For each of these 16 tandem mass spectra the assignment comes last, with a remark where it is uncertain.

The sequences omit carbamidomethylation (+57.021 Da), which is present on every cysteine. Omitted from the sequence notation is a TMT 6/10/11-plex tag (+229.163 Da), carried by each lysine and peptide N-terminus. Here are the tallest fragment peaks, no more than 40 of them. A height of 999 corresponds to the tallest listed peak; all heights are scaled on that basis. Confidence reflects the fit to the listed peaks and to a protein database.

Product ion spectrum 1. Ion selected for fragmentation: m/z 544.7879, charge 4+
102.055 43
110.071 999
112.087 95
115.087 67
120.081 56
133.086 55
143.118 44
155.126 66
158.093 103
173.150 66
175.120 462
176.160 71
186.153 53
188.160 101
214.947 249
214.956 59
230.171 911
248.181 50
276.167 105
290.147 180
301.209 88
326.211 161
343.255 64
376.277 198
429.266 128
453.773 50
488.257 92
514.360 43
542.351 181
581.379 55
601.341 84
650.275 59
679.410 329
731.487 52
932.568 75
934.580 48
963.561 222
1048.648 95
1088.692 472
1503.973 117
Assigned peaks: 175.12 y1 +R, 290.15 y2 +D, 650.28 y6, 301.21 b1 +A, 429.27 b2 +Q, 542.35 b3 +L, 679.41 b4 +H, 453.77 b6++ +VQ, 963.56 b7 +G, 158.09 y1-NH3, 514.36 a3, 102.06 imm. E, 110.07 imm. H, 112.09 imm. R-NH3, 230.17 tag ion
Best match: AQLHVQGLLHEAGSTDDR (prob. 0.99)
Monoisotopic mass: 2175.1235 Da; Protein match: Protein spinster homolog 1 (SPNS1, Q9H2V7); Organism: Homo sapiens; Precursor neutral mass: 2175.122 Da; Residues whose order the peaks leave open: V5-Q6, L8-A12, G13-D16

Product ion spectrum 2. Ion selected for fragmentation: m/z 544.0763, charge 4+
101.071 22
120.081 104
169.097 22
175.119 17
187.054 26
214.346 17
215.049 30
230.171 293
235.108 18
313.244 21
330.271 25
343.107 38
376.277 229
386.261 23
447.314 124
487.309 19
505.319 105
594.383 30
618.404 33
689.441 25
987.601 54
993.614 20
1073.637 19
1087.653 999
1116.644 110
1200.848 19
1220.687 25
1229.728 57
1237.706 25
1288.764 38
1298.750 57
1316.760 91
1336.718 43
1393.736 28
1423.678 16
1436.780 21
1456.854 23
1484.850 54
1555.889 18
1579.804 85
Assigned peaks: 376.28 y1 +K, 505.32 y2 +E, 618.40 y3 +L, 689.44 y4 +A, 987.60 b6, 1116.64 b7 +E, 1229.73 b8 +L, 1316.76 b9 +S, 1484.85 b11 +PA, 1555.89 b12 +A, 487.31 y2-H2O, 1298.75 b9-H2O, 1288.76 a9, 1456.85 a11, 101.07 imm. Q, 230.17 tag ion
Best match: GQGSAKELSPAALEK (prob. 0.99)
Monoisotopic mass: 2172.2723 Da; Protein match: Surfeit locus protein 6 (SURF6, O75683); Organism: Homo sapiens; Precursor neutral mass: 2172.276 Da; Residues whose order the peaks leave open: G1-K6, P10-A11

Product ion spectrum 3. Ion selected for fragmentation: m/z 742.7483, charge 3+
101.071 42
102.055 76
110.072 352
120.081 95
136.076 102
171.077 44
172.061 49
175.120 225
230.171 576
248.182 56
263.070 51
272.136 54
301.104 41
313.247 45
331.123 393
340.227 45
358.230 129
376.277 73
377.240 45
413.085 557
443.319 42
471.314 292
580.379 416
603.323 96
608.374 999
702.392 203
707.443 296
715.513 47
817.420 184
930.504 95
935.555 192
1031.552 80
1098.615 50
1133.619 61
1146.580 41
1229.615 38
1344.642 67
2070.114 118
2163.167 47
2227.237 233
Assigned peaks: 175.12 y1 +R, 377.24 b1 +F, 272.14 y2-NH3, 101.07 imm. Q, 102.06 imm. E, 120.08 imm. F, 136.08 imm. Y, 230.17 tag ion
Best match: FYLETQAGKLEAQNR (prob. 0.60)
Precursor neutral mass: 2225.223 Da

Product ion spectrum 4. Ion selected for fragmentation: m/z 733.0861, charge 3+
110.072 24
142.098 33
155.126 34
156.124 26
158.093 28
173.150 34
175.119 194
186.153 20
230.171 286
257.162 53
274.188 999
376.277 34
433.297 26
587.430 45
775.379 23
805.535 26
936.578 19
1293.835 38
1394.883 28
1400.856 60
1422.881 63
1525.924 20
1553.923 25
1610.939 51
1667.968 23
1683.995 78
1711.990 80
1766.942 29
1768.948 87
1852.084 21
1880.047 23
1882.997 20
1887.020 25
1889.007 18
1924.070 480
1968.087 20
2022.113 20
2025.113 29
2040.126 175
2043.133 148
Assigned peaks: 175.12 y1 +R, 274.19 y2 +V, 775.38 y7, 587.43 b1 +K, 805.54 b3 +FA, 936.58 b4 +M, 1293.84 b5 +K, 1422.88 b6 +E, 1553.92 b7 +M, 1610.94 b8 +G, 1711.99 b9 +T, 1924.07 b11 +PD, 158.09 y1-NH3, 257.16 y2-NH3, 1394.88 a6, 1525.92 a7, 1684.00 a9, 230.17 tag ion
Best match: KFAMKEMGTPDVR (prob. 0.99)
Monoisotopic mass: 2196.2368 Da; Protein match: Large ribosomal subunit protein eL31 (RPL31, P62899); Organism: Homo sapiens; Precursor neutral mass: 2196.236 Da; Residues whose order the peaks leave open: F2-A3, P10-D11

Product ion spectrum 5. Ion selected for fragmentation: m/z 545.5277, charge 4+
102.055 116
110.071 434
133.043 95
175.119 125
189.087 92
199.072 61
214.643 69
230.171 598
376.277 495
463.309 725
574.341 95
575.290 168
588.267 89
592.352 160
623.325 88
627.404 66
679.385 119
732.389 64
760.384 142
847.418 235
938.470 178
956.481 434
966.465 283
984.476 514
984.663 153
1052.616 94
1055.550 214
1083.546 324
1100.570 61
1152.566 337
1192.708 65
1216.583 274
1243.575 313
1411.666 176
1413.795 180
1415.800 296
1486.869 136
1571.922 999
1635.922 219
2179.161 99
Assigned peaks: 376.28 y1 +K, 463.31 y2 +S, 592.35 y3 +E, 679.39 y4 +S, 623.33 b3 +EYT, 760.38 b4 +H, 847.42 b5 +S, 984.48 b6 +H, 1083.55 b7 +V, 1243.58 b8 +C, 574.34 y3-H2O, 966.47 b6-H2O, 1411.67 b10-H2O, 732.39 a4, 956.48 a6, 1055.55 a7, 102.06 imm. E, 110.07 imm. H, 133.04 imm. C(cam), 230.17 tag ion
Best match: EYTHSHVCVSASESK (prob. 0.99)
Monoisotopic mass: 2178.0781 Da; Protein match: Kinesin-like protein KIF1A (KIF1A, Q12756); Organism: Homo sapiens; Precursor neutral mass: 2178.082 Da; Residues whose order the peaks leave open: E1-T3, V9-A11

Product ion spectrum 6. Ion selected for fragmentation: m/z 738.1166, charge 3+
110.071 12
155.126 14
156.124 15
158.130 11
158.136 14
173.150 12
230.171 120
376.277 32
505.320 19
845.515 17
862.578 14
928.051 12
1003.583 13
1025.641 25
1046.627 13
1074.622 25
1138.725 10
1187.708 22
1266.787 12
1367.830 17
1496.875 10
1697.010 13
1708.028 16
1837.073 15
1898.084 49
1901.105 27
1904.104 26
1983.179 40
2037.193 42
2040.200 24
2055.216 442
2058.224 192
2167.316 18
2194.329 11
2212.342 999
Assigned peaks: 376.28 y1 +K, 505.32 y2 +E, 862.58 y3 +K, 1025.64 y4 +Y, 1138.73 y5 +L, 1266.79 y7 +GA, 1367.83 y8 +T, 1496.88 y9 +E, 845.52 b3 +EKE, 1003.58 b5 +TG, 1074.62 b6 +A, 1187.71 b7 +L, 1708.03 b9 +YK, 1837.07 b10 +E, 1046.63 a6, 2212.34 parent, 230.17 tag ion
Best match: EKETGALYKEK (prob. 0.90)
Monoisotopic mass: 2211.3286 Da; Protein match: UDP-glucose:glycoprotein glucosyltransferase 1 (UGGT1, Q9NYU2); Organism: Homo sapiens; Precursor neutral mass: 2211.328 Da; Residues whose order the peaks leave open: E1-K2

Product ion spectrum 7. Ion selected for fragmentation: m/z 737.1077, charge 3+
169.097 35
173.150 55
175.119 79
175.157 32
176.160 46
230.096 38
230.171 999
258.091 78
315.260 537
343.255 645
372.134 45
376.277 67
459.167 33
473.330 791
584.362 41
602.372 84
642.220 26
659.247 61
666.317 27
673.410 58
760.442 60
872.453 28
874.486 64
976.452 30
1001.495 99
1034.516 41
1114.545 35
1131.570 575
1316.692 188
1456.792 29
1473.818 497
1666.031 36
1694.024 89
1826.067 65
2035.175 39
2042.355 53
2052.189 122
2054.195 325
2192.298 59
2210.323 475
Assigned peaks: 175.12 y1 +R, 1694.02 b9, 2035.18 b12 +MPL, 1666.03 a9, 230.17 tag ion
Best match: KQYSKGVSQMPLR (prob. 0.60) or SLKPRTPRCAAPQIR (prob. 0.05)
Different peptides fit this precursor.
Precursor neutral mass: 2208.301 Da

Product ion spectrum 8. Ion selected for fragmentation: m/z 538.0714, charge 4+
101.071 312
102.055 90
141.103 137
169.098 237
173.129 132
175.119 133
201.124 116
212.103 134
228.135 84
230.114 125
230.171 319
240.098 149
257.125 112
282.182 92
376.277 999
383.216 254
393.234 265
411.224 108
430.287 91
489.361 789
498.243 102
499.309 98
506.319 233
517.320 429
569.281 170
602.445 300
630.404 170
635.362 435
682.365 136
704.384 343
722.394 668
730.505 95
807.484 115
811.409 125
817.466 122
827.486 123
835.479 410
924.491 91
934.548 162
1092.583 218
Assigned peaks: 376.28 y1 +K, 489.36 y2 +I, 602.45 y3 +L, 730.51 y4 +Q, 393.23 b1 +Y, 506.32 b2 +L, 635.36 b3 +E, 722.39 b4 +S, 835.48 b5 +L, 934.55 b6 +V, 704.38 b4-H2O, 817.47 b5-H2O, 807.48 a5, 173.13 internal SL-CO, 201.12 internal SL, 212.10 internal QT-H2O, 228.14 internal VQ, 230.11 internal QT, 257.13 internal QQ, 101.07 imm. Q, 102.06 imm. E, 230.17 tag ion
Best match: YLESLVQTQQQLIK (prob. 0.99)
Monoisotopic mass: 2148.2560 Da; Protein match: Sorting nexin-2 (SNX2, O60749); Organism: Homo sapiens; Precursor neutral mass: 2148.256 Da; Residues whose order the peaks leave open: Q7-Q10

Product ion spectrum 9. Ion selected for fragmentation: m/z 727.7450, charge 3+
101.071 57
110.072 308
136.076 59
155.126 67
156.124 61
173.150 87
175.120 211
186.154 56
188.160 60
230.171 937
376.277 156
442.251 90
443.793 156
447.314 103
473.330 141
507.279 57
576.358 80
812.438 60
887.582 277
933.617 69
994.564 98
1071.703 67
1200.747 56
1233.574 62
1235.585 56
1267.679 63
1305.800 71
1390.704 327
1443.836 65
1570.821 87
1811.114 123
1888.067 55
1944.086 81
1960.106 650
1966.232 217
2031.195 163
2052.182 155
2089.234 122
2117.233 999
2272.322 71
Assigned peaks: 376.28 y1 +K, 447.31 y2 +A, 576.36 y3 +E, 933.62 y4 +K, 1305.80 y7 +MQL, 442.25 b2-CH4SO, 812.44 b5-CH4SO, 101.07 imm. Q, 230.17 tag ion
Best match: M[Oxidation]EIQEMQLKEAK (prob. 0.60) or M[Oxidation]ELQEMQLKEAK (prob. 0.30)
Leucine and isoleucine cannot be told apart here.
Precursor neutral mass: 2180.213 Da

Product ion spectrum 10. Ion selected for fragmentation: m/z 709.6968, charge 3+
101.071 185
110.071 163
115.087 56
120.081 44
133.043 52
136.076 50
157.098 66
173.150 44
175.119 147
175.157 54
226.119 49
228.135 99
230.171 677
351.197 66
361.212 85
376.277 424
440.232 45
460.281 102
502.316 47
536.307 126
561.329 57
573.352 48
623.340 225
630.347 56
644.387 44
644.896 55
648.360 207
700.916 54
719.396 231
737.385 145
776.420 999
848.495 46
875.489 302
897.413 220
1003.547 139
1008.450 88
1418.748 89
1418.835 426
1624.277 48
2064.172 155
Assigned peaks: 376.28 y1 +K, 536.31 y2 +C, 623.34 y3 +S, 737.39 y4 +N, 897.41 y5 +C, 361.21 b1 +M, 460.28 b2 +V, 561.33 b3 +T, 648.36 b4 +S, 719.40 b5 +A, 776.42 b6 +G, 875.49 b7 +V, 1003.55 b8 +Q, 1008.45 y6-NH3, 630.35 b4-H2O, 157.10 internal GV, 228.14 internal VQ, 101.07 imm. Q, 133.04 imm. C(cam), 230.17 tag ion
Best match: MVTSAGVQVQCNSCK (prob. 0.99)
Monoisotopic mass: 2126.0688 Da; Protein match: Zinc finger MYM-type protein 4 (ZMYM4, Q5VZL5); Organism: Homo sapiens; Precursor neutral mass: 2126.069 Da; Residues whose order the peaks leave open: V9-Q10

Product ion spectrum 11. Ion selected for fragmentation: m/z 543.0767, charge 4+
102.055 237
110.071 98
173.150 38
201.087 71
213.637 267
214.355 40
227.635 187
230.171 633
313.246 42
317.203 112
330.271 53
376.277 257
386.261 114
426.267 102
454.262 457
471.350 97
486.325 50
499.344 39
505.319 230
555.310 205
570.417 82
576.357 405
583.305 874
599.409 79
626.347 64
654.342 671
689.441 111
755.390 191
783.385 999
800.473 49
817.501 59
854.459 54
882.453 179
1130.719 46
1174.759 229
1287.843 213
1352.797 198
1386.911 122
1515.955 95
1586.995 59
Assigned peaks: 376.28 y1 +K, 505.32 y2 +E, 576.36 y3 +A, 689.44 y4 +L, 817.50 y5 +Q, 1174.76 y6 +K, 1287.84 y7 +L, 1386.91 y8 +V, 1515.96 y9 +E, 1587.00 y10 +A, 317.20 b1 +S, 454.26 b2 +H, 227.64 b2++, 583.31 b3 +E, 654.34 b4 +A, 783.39 b5 +E, 882.45 b6 +V, 1352.80 b8 +LK, 800.47 y5-NH3, 426.27 a2, 555.31 a3, 626.35 a4, 755.39 a5, 854.46 a6, 201.09 internal EA, 471.35 internal LK, 486.33 internal KQ, 570.42 internal VLK, 599.41 internal LKQ, 102.06 imm. E, 110.07 imm. H, 230.17 tag ion
Best match: SHEAEVLKQLAEK (prob. 0.99)
Monoisotopic mass: 2168.2774 Da; Protein match: Stathmin (STMN1, P16949); Organism: Homo sapiens; Precursor neutral mass: 2168.278 Da; Residues whose order the peaks leave open: none

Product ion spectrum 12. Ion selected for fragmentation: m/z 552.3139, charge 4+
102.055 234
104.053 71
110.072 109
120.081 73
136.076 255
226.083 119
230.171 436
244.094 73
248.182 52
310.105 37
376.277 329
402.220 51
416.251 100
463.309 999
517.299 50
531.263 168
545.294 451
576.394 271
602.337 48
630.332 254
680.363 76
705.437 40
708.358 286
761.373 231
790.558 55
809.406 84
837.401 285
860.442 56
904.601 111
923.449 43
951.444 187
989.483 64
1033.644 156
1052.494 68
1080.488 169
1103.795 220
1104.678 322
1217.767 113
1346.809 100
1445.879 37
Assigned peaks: 376.28 y1 +K, 790.56 y3 +GK, 904.60 y4 +N, 1033.64 y5 +E, 1104.68 y6 +A, 1217.77 y7 +L, 1346.81 y8 +E, 1445.88 y9 +V, 402.22 b2 +GD, 531.26 b3 +E, 630.33 b4 +V, 761.37 b5 +M, 860.44 b6 +V, 989.48 b7 +E, 602.34 a4, 102.06 imm. E, 104.05 imm. M, 230.17 tag ion
Best match: GDEVMVELAENGKK (prob. 0.99)
Monoisotopic mass: 2205.2284 Da; Protein match: Myosin-10 (MYH10, P35580); Organism: Homo sapiens; Precursor neutral mass: 2205.226 Da; Residues whose order the peaks leave open: G1-D2, G12-K13

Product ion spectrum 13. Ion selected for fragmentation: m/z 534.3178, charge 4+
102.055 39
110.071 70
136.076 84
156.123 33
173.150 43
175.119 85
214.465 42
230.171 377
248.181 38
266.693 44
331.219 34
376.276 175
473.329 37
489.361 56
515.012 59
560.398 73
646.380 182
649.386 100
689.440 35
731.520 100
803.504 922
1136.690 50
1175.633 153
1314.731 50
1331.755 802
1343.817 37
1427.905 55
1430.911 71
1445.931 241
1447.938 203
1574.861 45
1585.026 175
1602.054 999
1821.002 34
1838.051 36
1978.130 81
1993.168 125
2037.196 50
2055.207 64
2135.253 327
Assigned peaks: 376.28 y1 +K, 489.36 y2 +I, 560.40 y3 +A, 689.44 y4 +E, 1331.76 y9, 331.22 b1 +T, 803.50 b3 +KD, 1574.86 b9, 1314.73 y9-NH3, 1136.69 b6-NH3, 102.06 imm. E, 136.08 imm. Y, 230.17 tag ion
Best match: TKDPPRYEEAIK (prob. 0.99)
Monoisotopic mass: 2133.2402 Da; Protein match: Myocardin-related transcription factor B (MRTFB, Q9ULH7); Organism: Homo sapiens; Precursor neutral mass: 2133.242 Da; Residues whose order the peaks leave open: K2-D3, P4-E8

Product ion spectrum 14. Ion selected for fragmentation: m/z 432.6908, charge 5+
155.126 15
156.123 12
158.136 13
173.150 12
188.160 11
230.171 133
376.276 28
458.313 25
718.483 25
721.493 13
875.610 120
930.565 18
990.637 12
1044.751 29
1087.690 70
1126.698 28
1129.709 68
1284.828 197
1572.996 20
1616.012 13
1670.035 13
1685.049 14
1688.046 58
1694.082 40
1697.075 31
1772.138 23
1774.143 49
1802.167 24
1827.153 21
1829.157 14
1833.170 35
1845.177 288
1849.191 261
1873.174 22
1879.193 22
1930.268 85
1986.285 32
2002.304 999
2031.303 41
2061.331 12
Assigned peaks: 376.28 y1 +K, 875.61 y4 +AAK, 990.64 y5 +D, 1087.69 y6 +P, 1284.83 b6, 230.17 tag ion
Best match: AKGKPDAAKK (prob. 0.90)
Monoisotopic mass: 2158.4176 Da; Protein match: High mobility group protein B1 (HMGB1, P09429); Organism: Homo sapiens; Precursor neutral mass: 2158.418 Da; Residues whose order the peaks leave open: A1-K4, A7-K9

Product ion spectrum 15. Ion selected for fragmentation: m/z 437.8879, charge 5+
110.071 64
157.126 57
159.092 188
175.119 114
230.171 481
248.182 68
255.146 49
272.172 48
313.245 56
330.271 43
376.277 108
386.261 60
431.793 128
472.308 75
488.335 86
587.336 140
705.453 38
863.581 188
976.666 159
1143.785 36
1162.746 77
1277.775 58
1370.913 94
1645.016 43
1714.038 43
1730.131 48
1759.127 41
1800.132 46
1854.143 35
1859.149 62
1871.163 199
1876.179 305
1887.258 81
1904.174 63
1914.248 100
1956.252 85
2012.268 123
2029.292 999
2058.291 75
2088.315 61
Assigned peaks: 175.12 y1 +R, 272.17 y2 +P, 1143.79 b4, 1370.91 b6 +LN, 1914.25 b8 +WK, 255.15 y2-NH3, 159.09 imm. W, 230.17 tag ion
Best match: AKQKLNWKPR (prob. 0.90)
Monoisotopic mass: 2184.4031 Da; Protein match: GDP-mannose 4,6 dehydratase (GMDS, O60547); Organism: Homo sapiens; Precursor neutral mass: 2184.403 Da; Residues whose order the peaks leave open: A1-K4, L5-N6, W7-K8

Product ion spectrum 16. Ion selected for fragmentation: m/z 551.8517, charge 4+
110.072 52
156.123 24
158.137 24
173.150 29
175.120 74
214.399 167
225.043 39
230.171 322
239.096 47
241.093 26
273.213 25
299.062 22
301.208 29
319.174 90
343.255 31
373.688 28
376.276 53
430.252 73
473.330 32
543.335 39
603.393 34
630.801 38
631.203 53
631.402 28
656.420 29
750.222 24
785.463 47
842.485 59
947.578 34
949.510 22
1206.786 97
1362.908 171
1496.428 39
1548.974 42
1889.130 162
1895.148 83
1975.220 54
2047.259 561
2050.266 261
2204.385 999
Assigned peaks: 376.28 y1 +K, 1362.91 y6, 1548.97 y8 +AD, 301.21 b1 +A, 430.25 b2 +E, 543.34 b3 +I, 656.42 b4 +I, 842.49 b6 +AD, 273.21 a1, 2204.39 parent, 230.17 tag ion
Best match: AEIIADKQSGKK (prob. 0.90)
Monoisotopic mass: 2203.3711 Da; Protein match: Heterogeneous nuclear ribonucleoprotein A0 (HNRNPA0, Q13151); Organism: Homo sapiens; Precursor neutral mass: 2203.378 Da; Residues whose order the peaks leave open: A5-D6, K7-K11

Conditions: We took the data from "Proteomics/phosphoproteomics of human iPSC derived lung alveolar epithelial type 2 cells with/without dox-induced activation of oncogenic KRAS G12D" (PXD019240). Source species: Homo sapiens. Peptides were generated by digestion with trypsin. MS/MS acquired on Q Exactive HF-X. Note that fragments of known charge are reported as if singly charged.